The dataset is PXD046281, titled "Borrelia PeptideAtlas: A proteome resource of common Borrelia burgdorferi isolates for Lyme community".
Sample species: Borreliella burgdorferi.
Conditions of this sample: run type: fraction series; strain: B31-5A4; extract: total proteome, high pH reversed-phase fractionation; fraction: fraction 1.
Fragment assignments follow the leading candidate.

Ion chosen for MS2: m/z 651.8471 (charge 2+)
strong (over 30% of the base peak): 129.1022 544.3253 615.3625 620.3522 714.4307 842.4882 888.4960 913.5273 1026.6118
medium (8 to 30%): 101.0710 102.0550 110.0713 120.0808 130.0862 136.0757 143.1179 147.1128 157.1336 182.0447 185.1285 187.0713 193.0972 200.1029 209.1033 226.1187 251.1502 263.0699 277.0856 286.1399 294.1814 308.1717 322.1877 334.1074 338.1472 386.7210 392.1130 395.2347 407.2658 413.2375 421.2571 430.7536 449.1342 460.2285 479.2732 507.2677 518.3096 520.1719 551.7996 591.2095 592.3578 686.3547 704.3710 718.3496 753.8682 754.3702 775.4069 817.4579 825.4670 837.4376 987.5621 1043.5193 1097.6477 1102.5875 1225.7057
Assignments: -
Best candidate: unknown
Neutral mass: 1301.680 Da